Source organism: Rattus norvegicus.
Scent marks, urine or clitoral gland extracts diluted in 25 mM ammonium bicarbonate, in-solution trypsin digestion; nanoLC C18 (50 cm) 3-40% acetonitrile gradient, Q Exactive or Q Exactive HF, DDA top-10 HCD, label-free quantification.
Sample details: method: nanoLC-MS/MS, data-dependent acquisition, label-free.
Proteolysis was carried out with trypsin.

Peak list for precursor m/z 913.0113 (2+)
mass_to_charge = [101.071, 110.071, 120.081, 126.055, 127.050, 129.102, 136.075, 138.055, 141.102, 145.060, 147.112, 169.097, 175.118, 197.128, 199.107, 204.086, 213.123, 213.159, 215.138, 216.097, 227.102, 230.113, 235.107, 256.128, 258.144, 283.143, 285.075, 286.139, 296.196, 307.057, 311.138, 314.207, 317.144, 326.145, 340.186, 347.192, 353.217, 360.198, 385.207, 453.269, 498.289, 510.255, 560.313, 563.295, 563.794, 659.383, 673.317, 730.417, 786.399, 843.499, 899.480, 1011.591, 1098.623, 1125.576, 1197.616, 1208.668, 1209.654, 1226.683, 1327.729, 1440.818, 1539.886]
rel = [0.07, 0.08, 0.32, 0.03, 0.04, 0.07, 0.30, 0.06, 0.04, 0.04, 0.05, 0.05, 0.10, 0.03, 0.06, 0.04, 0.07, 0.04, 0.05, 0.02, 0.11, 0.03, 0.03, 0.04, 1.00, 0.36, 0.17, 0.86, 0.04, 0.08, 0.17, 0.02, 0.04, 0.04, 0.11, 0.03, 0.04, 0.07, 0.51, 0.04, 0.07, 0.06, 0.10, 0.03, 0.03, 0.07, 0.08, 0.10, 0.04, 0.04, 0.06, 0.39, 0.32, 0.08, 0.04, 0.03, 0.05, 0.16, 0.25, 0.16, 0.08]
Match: [Carbamidomethyl]-DIVLTQSPALAVSLGQR (weak); else D[Carbamidomethyl]IVLTQSPALAVSLGQR (very weak)
The peaks do not settle the modification site.
Precursor neutral mass: 1824.008 Da
Identified fragments (best match):
  101.071 immonium Q
  141.102 internal PA-CO
  145.060 a1
  169.097 internal PA
  175.118 y1
  197.128 internal LT-H2O
  213.159 internal IV
  215.138 internal LT
  216.097 internal QS
  230.113 internal TQ
  256.128 internal SPA
  258.144 a2
  286.139 b2
  296.196 internal VLT-H2O
  314.207 internal VLT
  317.144 internal TQS
  353.217 internal PALA
  360.198 y3
  385.207 b3
  498.289 b4
  560.313 y5
  659.383 y6
  730.417 y7
  843.499 y8
  1011.591 y10
  1098.623 y11
  1208.668 y12-H2O
  1209.654 y12-NH3
  1226.683 y12
  1327.729 y13
  1440.818 y14
  1539.886 y15